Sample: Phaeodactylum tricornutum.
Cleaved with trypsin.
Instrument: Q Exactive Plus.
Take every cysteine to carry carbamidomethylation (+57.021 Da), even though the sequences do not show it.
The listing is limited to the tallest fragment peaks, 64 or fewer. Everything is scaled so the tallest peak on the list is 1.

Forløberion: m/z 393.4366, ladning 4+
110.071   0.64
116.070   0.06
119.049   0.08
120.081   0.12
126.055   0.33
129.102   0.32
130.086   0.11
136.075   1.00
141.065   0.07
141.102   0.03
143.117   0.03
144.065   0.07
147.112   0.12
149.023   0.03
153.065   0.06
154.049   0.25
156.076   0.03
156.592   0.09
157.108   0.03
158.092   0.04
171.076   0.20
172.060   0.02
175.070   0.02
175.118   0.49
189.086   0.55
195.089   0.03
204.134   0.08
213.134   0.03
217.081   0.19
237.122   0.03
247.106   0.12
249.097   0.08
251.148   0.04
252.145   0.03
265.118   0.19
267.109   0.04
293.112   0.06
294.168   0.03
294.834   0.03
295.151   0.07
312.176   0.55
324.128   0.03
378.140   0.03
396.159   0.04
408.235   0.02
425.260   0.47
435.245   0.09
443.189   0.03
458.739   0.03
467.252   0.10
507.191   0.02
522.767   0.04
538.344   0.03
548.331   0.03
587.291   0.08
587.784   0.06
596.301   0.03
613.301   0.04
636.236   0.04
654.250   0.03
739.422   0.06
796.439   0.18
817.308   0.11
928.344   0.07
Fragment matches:
110.07 imm H
136.08 imm Y
156.59 y(2)++
157.11 y(1)-H2O
158.09 y(1)-NH3
175.12 y(1)
189.09 a(2)
195.09 internal-HG
213.13 y(3)++
217.08 b(2)
249.10 internal-EH-H2O
251.15 internal-LH
265.12 internal-EY-CO
267.11 internal-EH
293.11 internal-EY
294.17 y(2)-H2O
295.15 y(2)-NH3
312.18 y(2)
324.13 internal-EHG
396.16 internal-HGSN
408.24 y(3)-NH3
425.26 y(3)
458.74 y(8)-NH3++
467.25 y(8)++
522.77 y(9)-H2O++
538.34 y(4)
587.29 y(10)-H2O++
587.78 y(10)-NH3++
739.42 y(6)
796.44 y(7)
Top candidate: SEYEEHGSNILHR
ID confidence: near certain
Modified residues: none
Calculated monoisotopic mass: 1569.7172 Da
Precursor error: +0.1 ppm
Bonds covered: 8 of 12
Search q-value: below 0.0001
Source protein: Actin (PTTT1_LOCUS43983, A0A8J9T465)
Position in protein: 271-283
Species: Phaeodactylum tricornutum
Measured neutral mass: 1569.717 Da